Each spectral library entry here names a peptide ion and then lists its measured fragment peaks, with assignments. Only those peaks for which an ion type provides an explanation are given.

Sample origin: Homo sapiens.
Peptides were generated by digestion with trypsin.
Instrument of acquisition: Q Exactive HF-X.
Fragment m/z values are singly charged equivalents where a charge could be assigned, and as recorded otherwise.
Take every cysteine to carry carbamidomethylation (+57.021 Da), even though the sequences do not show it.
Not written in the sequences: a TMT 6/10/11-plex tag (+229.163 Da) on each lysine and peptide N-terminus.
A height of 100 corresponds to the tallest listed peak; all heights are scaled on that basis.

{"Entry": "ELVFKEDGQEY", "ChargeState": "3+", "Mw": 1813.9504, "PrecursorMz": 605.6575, "peak_list": [[1504.849, 21, "b9"], [1476.848, 35, "a9"], [1376.785, 35, "b8"], [1319.761, 72, "b7"], [1204.734, 23, "b6"], [1176.739, 13, "a6"], [1075.692, 45, "b5"], [1047.697, 17, "a5"], [749.404, 6, "internal-FKED"], [718.434, 8, "b4"], [571.365, 37, "b3"], [487.307, 10, "internal-KE"], [472.296, 47, "b2"], [444.301, 7, "a2"], [359.213, 28, "b1"], [331.218, 7, "a1"], [293.113, 33, "y2-18"], [230.170, 100, "intact tag"], [186.087, 6, "internal-GQ"], [182.081, 49, "y1"], [136.076, 60, "imm Y"], [120.081, 50, "imm F"], [102.055, 21, "imm E"], [101.071, 9, "imm Q"]]}
Assignment confidence: almost certain